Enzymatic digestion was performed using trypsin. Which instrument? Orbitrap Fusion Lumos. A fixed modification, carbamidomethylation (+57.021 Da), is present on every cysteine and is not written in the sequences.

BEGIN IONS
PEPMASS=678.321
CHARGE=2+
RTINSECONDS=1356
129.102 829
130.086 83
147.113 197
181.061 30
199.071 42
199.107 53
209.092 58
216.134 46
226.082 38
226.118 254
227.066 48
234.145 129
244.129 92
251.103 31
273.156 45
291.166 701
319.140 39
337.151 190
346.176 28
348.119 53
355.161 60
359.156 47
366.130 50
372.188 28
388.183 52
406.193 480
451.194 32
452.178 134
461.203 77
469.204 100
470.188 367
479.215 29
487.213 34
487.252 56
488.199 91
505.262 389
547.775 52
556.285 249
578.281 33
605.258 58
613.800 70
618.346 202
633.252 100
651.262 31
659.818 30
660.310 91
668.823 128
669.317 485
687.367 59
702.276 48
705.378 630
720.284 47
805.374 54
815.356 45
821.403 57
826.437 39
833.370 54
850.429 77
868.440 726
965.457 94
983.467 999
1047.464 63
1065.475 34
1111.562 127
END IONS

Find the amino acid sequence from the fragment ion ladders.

From precursor m/z 678.321 and charge 2+, the neutral mass comes to 1354.627 Da.

y series from the C-terminal end, starting value H2O + H+ (19.018):
y1 147.113: +128.095 = K
y2 234.145: +87.032 = S
y3 291.166: +57.021 = G
y4 406.193: +115.027 = D
y5 505.262: +99.069 = V
y6 618.346: +113.084 = L/I
y7 705.378: +87.032 = S
y8 868.440: +163.062 = Y
y9 983.467: +115.027 = D
y10 1111.562: +128.095 = K
End of the y ladder to MH+: 244.07 = a gap consistent with D + E, or M(+15.99) + P

The b-ion series, read from the N-terminus, with a start of 1.007 (one proton):
b? 488.199: +487.192 = a gap (residues unknown)
b? 651.262: +163.063 = Y
b? 1065.475: +414.213 = a gap (residues unknown)
Step from the last b ion to MH+ less water: 272.15 = a gap (residues unknown)

Together the steps give {244.07}KDYSLVDGSK, with each open stretch written as its mass. L = Leu or Ile.

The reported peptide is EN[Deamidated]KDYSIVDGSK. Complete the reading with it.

EN[Deamidated] accounts for the 244.07 gap (calc. 244.070).
The whole peptide comes to 1354.625 Da, against 1354.627 measured.

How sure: 99%
Labelled peaks: {"983.467": "y9", "129.102": "y1-H2O", "868.440": "y8", "291.166": "y3", "705.378": "y7", "669.317": "parent-H2O(2+)", "406.193": "y4", "505.262": "y5", "470.188": "b4-H2O", "556.285": "y10(2+)", "618.346": "y6", "147.113": "y1", "234.145": "y2", "1111.562": "y10", "633.252": "b5-H2O", "965.457": "y9-H2O", "244.129": "internal-N[Deamidated]K", "488.199": "b4", "130.086": "y1-NH3", "850.429": "y8-H2O", "613.800": "y11(2+)", "1047.464": "b9-H2O", "355.161": "b3-H2O", "687.367": "y7-H2O", "487.252": "y5-H2O", "833.370": "b7-H2O", "348.119": "internal-DYS-H2O", "388.183": "y4-H2O", "547.775": "y10-NH3(2+)", "366.130": "internal-DYS", "227.066": "b2-H2O", "359.156": "internal-N[Deamidated]KD", "720.284": "b6-H2O", "216.134": "y2-H2O", "273.156": "y3-H2O", "1065.475": "b9", "651.262": "b5", "251.103": "internal-YS", "479.215": "internal-DYSI"}